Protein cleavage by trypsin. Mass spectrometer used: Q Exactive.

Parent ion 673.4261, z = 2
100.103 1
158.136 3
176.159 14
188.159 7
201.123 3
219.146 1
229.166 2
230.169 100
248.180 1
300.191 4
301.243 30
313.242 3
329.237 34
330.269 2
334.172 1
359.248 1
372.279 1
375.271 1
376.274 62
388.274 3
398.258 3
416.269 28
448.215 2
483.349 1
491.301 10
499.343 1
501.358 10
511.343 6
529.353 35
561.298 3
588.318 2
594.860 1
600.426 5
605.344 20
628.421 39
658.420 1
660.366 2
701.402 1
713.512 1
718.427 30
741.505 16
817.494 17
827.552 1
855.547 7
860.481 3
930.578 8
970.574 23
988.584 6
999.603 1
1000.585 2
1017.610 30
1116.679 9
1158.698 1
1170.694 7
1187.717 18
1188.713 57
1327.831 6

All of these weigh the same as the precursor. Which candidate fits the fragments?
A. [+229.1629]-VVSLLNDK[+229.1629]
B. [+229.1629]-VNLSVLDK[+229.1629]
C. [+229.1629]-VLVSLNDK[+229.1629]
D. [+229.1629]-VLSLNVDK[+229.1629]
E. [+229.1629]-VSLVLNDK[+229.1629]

Best fit: E
Matched b and y ions: 10 for A, 6 for B, 10 for C, 8 for D and 14 for E.

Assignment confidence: near certain, 99%
Fragment ions:
376.274 y1
491.301 y2
605.344 y3
718.427 y4
817.494 y5
930.578 y6
1017.610 y7
329.237 b1
416.269 b2
529.353 b3
628.421 b4
741.505 b5
855.547 b6
970.574 b7
359.248 y1-NH3
588.318 y3-NH3
701.402 y4-NH3
999.603 y7-H2O
1000.585 y7-NH3
398.258 b2-H2O
511.343 b3-H2O
301.243 a1
388.274 a2
501.358 a3
600.426 a4
713.512 a5
827.552 a6
201.123 internal-SL
300.191 internal-SLV
230.169 tag ion